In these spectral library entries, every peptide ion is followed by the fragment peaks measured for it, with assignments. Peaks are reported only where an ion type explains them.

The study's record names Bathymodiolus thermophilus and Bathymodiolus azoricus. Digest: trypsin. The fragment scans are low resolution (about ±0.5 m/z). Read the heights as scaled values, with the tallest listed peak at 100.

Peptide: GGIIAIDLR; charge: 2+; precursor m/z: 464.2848
[
	157.23 / 9.5 [y1-H2O]
	228.23 / 28.7 [b3]
	288.44 / 11.1 [y2]
	341.25 / 66.9 [b4]
	403.53 / 30.1 [y3]
	412.36 / 56.1 [b5]
	413.38 / 12.5 [b5 M+1]
	455.28 / 91.5 [prec-H2O++]
	516.44 / 54.4 [y4]
	517.37 / 15.2 [y4 M+1]
	525.39 / 11.1 [b6]
	587.37 / 100.0 [y5]
	640.57 / 9.5 [b7]
	700.61 / 38.2 [y6]
	701.61 / 14.5 [y6 M+1]
]
Assignment confidence: 98%

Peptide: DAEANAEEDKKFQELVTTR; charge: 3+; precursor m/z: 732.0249
[
	316.20 / 11.3 [b3]
	377.37 / 9.7 [y3]
	476.34 / 14.7 [y4]
	555.24 / 9.3 [b6-NH3]
	561.49 / 12.7 [y9++]
	589.42 / 20.4 [y5]
	590.59 / 8.3 [y5 M+1]
	625.58 / 41.6 [y10++]
	626.98 / 67.0 [y16+++]
	670.30 / 63.8 [y17+++]
	693.88 / 57.6 [y18+++]
	718.39 / 20.5 [y6]
	719.49 / 12.0 [y6 M+1]
	812.22 / 30.3 [y13++]
	828.46 / 10.5 [y7-H2O]
	847.64 / 46.4 [y14++]
	904.72 / 65.0 [y15++]
	940.24 / 100.0 [y16++]
	945.36 / 9.3 [b9]
	993.60 / 18.3 [y8]
	994.56 / 11.3 [y8 M+1]
	1004.45 / 16.6 [y17++]
]
Assignment confidence: 99%

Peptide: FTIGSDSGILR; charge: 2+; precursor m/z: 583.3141
[
	221.25 / 9.0 [a2]
	249.26 / 13.2 [b2]
	288.31 / 7.9 [y2]
	344.38 / 19.8 [b3-H2O]
	419.39 / 30.2 [b4]
	450.56 / 21.2 [y9-H2O++]
	458.34 / 6.5 [y4]
	459.50 / 61.3 [y9++]
	510.11 / 6.5 [y10++]
	545.44 / 18.8 [y5]
	546.39 / 5.1 [y5 M+1]
	574.20 / 100.0 [prec-H2O++]
	621.47 / 9.6 [b6]
	660.41 / 15.2 [y6]
	690.27 / 6.3 [b7-H2O]
	747.45 / 25.1 [y7 or b8-H2O]
	804.55 / 63.4 [y8]
	805.54 / 20.9 [y8 M+1]
	917.56 / 47.2 [y9]
	918.52 / 26.5 [y9 M+1]
	1018.53 / 8.6 [y10]
]
Assignment confidence: 99%

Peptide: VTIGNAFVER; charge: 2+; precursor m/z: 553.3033
[
	175.14 / 5.1 [y1]
	201.11 / 10.7 [b2]
	296.28 / 14.9 [b3-H2O]
	304.25 / 11.1 [y2]
	371.44 / 5.9 [b4]
	403.36 / 16.2 [y3]
	453.37 / 100.0 [y8++]
	485.33 / 8.0 [b5]
	503.92 / 33.1 [y9++]
	539.29 / 18.8 [b6-NH3]
	544.50 / 85.7 [prec-H2O++]
	621.41 / 15.2 [y5]
	622.36 / 5.8 [y5 M+1]
	735.51 / 21.1 [y6]
	736.49 / 8.6 [y6 M+1]
	785.55 / 6.3 [b8-NH3]
	792.42 / 75.6 [y7]
	793.55 / 29.7 [y7 M+1]
	802.57 / 7.0 [b8]
	905.55 / 64.7 [y8]
	906.50 / 24.8 [y8 M+1]
]
Assignment confidence: 99%